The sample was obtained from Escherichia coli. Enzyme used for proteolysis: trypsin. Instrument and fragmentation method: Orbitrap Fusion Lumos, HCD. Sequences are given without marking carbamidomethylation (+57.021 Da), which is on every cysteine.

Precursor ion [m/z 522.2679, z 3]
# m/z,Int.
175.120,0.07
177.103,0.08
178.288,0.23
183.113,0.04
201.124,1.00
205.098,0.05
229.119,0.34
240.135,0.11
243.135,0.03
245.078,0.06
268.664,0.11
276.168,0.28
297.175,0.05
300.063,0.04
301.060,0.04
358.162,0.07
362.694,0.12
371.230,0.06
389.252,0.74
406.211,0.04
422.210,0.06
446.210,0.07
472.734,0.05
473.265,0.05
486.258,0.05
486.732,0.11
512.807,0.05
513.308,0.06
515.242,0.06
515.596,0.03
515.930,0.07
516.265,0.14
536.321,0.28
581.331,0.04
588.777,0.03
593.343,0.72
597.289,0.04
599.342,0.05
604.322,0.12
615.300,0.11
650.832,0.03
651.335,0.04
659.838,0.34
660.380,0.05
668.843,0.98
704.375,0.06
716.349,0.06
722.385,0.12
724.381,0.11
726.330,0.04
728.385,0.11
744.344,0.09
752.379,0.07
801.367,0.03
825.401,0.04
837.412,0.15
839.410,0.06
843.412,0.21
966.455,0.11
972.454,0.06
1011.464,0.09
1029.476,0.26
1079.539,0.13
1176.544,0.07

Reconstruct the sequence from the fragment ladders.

The precursor sits at m/z 522.2679 with charge 3+, so the neutral mass is 1563.782 Da.

y ladder from the C-terminus, baseline water + proton = 19.018:
y1 175.120: +156.102 = R
y2 276.168: +101.048 = T
y3 389.252: +113.084 = L/I
y4 536.321: +147.069 = F
y5 593.343: +57.022 = G
y6 722.385: +129.042 = E
y7 837.412: +115.027 = D
y8 966.455: +129.043 = E
y9 1079.539: +113.084 = L/I
How far from the last y ion to MH+? 485.25 = a gap (residues unknown)

b fragments, read from the N-terminus, starting with one proton (1.007):
b2 229.119: +228.112 = a gap consistent with D + L/I, or E + V, or M + P
b3 358.162: +129.043 = E
b4 486.258: +128.096 = K
b5 599.342: +113.084 = L/I
b6 728.385: +129.043 = E
b7 843.412: +115.027 = D
b8 972.454: +129.042 = E
b9 1029.476: +57.022 = G
b10 1176.544: +147.068 = F
The gap from the last b ion to the whole peptide (MH+, less water) is 370.23, which corresponds to a gap (residues unknown)

The steps fix [gap 228.112]EKLEDEGFLTR, where a mass stands for residues that they leave open. L is written for L/I.

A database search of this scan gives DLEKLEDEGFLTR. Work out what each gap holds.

DL accounts for the 228.112 gap (calc. 228.111).
Total: 1563.778 Da calculated, 1563.782 Da from the precursor.

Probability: 99%
Matched peaks: 175.120 -> y_1, 177.103 -> internal GF-CO, 201.124 -> a_2, 205.098 -> internal GF, 229.119 -> b_2, 243.135 -> internal LE, 245.078 -> internal ED, 268.664 -> y_4²⁺, 276.168 -> y_2, 297.175 -> y_5²⁺, 358.162 -> b_3, 371.230 -> internal LEK, 389.252 -> y_3, 422.210 -> b_7²⁺, 486.258 -> b_4, 486.732 -> b_8²⁺, 515.242 -> b_9²⁺, 516.265 -> precursor-H2O³⁺, 536.321 -> y_4, 581.331 -> b_5-H2O, 588.777 -> b_10²⁺, 593.343 -> y_5, 599.342 -> b_5, 604.322 -> y_10²⁺, 659.838 -> y_11-H2O²⁺, 668.843 -> y_11²⁺, 704.375 -> y_6-H2O, 722.385 -> y_6, 728.385 -> b_6, 825.401 -> b_7-H2O, 837.412 -> y_7, 843.412 -> b_7, 966.455 -> y_8, 972.454 -> b_8, 1011.464 -> b_9-H2O, 1029.476 -> b_9, 1079.539 -> y_9, 1176.544 -> b_10